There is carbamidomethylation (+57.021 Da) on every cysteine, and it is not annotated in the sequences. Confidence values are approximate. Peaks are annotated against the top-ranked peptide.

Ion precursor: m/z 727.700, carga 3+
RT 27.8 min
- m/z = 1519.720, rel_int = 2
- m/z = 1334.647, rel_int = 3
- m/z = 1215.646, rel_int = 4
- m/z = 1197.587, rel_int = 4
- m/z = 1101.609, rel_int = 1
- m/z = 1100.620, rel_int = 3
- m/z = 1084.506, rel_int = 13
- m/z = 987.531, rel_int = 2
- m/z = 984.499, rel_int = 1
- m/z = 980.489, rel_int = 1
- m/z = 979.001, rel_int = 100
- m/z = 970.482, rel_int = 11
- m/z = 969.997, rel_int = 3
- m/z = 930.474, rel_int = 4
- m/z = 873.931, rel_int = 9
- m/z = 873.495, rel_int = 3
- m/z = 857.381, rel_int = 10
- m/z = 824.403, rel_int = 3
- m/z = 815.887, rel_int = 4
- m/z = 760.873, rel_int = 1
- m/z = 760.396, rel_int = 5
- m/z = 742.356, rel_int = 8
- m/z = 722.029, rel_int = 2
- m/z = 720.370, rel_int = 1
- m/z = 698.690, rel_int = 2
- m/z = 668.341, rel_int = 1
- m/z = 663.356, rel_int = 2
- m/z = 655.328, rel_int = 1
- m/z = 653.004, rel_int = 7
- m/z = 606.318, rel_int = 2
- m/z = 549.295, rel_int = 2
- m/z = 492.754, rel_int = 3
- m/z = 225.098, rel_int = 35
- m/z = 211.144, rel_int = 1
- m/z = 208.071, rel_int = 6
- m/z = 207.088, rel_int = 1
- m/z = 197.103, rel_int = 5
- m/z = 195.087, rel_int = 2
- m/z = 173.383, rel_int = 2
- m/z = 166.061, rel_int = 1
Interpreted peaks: 655.328 y5; 742.356 y6; 857.381 y7; 1084.506 y9; 1197.587 y10; 1334.647 y11; 1519.720 y13; 824.403 y14 2+; 873.931 y15 2+; 930.474 y16 2+; 979.001 y17 2+; 653.004 y17 3+; 698.690 y18 3+; 225.098 b2; 984.499 b9; 492.754 b9 2+; 549.295 b10 2+; 606.318 b11 2+; 720.370 b13 2+; 815.887 y14-NH3 2+; 969.997 y17-H2O 2+; 207.088 b2-H2O; 197.103 a2; 722.029 precursor-NH3 3+; 211.144 internal PI
Peptide call: SHPIVQGQHININ(+0.98)SFTMTR [99%]
Molecular formula: C94H149N29O29S | Backbone bonds with an ion: 13 of 18 | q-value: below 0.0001 | Neutral mass: 2180.078 Da | Order taken from the database: G7-Q8, F15-R19

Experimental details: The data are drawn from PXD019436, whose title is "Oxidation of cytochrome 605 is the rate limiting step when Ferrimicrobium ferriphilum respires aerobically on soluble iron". The sample originates from Ferrimicrobium acidiphilum DSM 19497. Recorded for this sample: strain: DSM 19497; material: cells. Proteolysis: trypsin. The measurements used Orbitrap Fusion as the mass spectrometer and HCD for fragmentation.